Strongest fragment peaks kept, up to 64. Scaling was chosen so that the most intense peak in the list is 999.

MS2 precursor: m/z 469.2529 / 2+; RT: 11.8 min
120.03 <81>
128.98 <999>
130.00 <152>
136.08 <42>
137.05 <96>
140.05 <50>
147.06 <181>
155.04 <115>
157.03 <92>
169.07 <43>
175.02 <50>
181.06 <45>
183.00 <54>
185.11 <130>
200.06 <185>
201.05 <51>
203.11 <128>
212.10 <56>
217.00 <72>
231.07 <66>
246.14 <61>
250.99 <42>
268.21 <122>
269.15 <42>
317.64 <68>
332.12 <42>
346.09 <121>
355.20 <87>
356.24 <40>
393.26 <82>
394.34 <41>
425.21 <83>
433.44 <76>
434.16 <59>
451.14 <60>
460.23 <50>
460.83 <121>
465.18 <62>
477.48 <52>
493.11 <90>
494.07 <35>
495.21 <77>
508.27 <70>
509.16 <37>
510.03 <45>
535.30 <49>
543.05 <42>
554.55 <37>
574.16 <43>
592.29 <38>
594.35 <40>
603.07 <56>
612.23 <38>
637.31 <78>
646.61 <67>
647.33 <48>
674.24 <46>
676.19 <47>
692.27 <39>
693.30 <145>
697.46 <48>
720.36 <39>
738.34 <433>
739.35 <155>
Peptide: AKTEDFVK, 0.99
Mass error: -0.4 ppm; Share of listed intensity explained: 42%; Backbone bonds with an ion: 6 of 7; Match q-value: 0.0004; Source protein: Myosin light chain 1 (MLC1, P53141); Location: 81-88; Organism: Saccharomyces cerevisiae; Order not shown by the fragments: A1-K2
Interpreted peaks:
ion	m/z
y1	147.06
y2	246.14
y3	393.26
y4	508.27
y5	637.31
y6	738.34
b2	200.06
b6	692.27
y1-H2O	128.98
y6-H2O	720.36
b6-H2O	674.24
Imm-F	120.03
y6 iso1	739.35

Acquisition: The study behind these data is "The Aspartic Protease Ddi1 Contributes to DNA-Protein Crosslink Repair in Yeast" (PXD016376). Taxonomy: Saccharomyces cerevisiae. Peptides were generated by digestion with trypsin. MS instrument: Orbitrap Fusion | fragmentation: HCD. Fragment m/z values are accurate only to about 0.5.